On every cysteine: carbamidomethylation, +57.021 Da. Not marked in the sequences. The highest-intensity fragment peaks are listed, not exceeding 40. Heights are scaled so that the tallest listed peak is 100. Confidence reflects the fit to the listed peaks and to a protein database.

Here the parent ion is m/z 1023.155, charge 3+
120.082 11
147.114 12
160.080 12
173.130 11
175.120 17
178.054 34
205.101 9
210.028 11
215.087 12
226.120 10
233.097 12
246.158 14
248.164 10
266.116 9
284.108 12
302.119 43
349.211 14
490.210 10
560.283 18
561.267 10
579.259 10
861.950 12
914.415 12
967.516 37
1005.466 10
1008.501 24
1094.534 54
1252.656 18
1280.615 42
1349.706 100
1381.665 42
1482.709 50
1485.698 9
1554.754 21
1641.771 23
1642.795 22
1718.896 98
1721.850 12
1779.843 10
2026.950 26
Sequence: MTSIGPAESHPHTPQM(ox)PPSTPSSSFLTTK
Estimated confidence: 90%
Modifications: oxidation on M16; Bond coverage: 8 of 28; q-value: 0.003; Protein match: Gamma-interferon-inducible protein 16 (IFI16, Q16666); Protein's organism: Homo sapiens; Neutral mass: 3066.443 Da; Specificity: one end was not made by the enzyme; Order not fixed by the main ion series: M1-T2, S3-T13, P14-M16, P18-T20, P21-L26
Identified fragments:
120.082 → imm F
147.114 → y1
205.101 → a2
215.087 → b2-H2O
226.120 → int(GPA)
233.097 → b2
248.164 → y2
302.119 → b3-H2O
349.211 → y3
967.516 → y9
1252.656 → y12
1280.615 → y24-H2O^2
1349.706 → y13
1721.850 → y16

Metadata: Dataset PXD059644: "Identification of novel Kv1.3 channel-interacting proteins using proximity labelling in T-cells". The sample comes from Homo sapiens. Proximity-labelling proteomics to find proteins interacting with the Kv1.3 potassium channel in Jurkat T cells. TurboID was fused to the N or C terminus of Kv1.3, or to a C-terminal fusion lacking the PDZ-binding motif, and stably expressed. Biotinylated proteins (streptavidin pull-down) and whole-cell proteomes were compared with untransduced control cells (n=3 per group). Recorded for this sample: strain: Jurkat clone E6-1; material: cells; medium: RPMI-1640 with 10% FBS. The enzyme used for digestion was trypsin. Spectra from Q Exactive. The software merged each recognised isotope cluster into one peak at charge 1.